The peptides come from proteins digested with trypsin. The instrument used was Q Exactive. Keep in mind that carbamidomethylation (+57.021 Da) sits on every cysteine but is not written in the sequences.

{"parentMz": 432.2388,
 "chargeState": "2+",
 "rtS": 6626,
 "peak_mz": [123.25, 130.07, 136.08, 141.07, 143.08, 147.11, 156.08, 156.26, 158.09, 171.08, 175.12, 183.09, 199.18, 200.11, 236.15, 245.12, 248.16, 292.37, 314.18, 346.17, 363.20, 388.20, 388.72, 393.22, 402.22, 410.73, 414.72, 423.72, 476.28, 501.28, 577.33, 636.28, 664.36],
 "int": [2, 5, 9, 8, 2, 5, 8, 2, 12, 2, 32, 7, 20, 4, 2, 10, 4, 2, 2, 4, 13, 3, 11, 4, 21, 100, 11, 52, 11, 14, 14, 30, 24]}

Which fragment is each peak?
y1 175.12, y3 363.20, y4 476.28, y5 577.33, y6 664.36, b1 200.11, b3 388.20, b4 501.28, y1-NH3 158.09, y2-NH3 245.12, y3-NH3 346.17, parent-NH3²⁺ 423.72

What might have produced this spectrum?
(carb)-RSTITSR (prob. 90%)